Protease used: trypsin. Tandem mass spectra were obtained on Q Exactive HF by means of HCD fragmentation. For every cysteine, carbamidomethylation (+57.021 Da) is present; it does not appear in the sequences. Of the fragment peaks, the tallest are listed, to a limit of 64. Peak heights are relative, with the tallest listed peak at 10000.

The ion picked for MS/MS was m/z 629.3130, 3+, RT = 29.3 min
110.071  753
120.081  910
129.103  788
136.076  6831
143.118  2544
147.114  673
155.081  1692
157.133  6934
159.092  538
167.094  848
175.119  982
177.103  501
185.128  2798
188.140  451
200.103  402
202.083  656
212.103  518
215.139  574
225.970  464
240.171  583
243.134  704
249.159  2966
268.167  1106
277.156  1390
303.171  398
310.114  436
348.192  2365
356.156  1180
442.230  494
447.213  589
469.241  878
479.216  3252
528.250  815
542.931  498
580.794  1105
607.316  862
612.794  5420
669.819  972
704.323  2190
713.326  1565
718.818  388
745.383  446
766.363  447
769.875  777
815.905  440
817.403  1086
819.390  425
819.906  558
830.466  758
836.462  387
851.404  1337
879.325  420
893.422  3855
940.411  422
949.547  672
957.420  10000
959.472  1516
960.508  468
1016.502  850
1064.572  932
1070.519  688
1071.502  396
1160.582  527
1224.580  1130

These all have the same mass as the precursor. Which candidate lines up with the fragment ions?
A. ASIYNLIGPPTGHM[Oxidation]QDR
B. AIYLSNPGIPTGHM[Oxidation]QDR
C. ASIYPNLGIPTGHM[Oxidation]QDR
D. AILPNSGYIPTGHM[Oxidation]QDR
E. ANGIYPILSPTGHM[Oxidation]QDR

Final answer: B, AIYLSNPGIPTGHM[Oxidation]QDR. Count the b and y ions that match: 5 for A, 11 for B, 4 for C, 6 for D and 3 for E.

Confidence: 0.99
Peak annotations: 110.071: immonium H | 136.076: immonium Y | 155.081: internal PG | 157.133: a2 | 175.119: y1 | 185.128: b2 | 202.083: internal SN | 212.103: internal NP | 249.159: internal IY-28 | 268.167: internal PGI | 277.156: internal IY | 348.192: b3 | 356.156: internal SNPG | 447.213: y8-64^2 | 479.216: y8^2 | 580.794: y11-64^2 | 612.794: y11^2 | 669.819: y12^2 | 704.323: y13-18^2 | 713.326: y13^2 | 769.875: y14^2 | 851.404: y15^2 | 893.422: y8-64 | 957.420: y8 | 1160.582: y11-64 | 1224.580: y11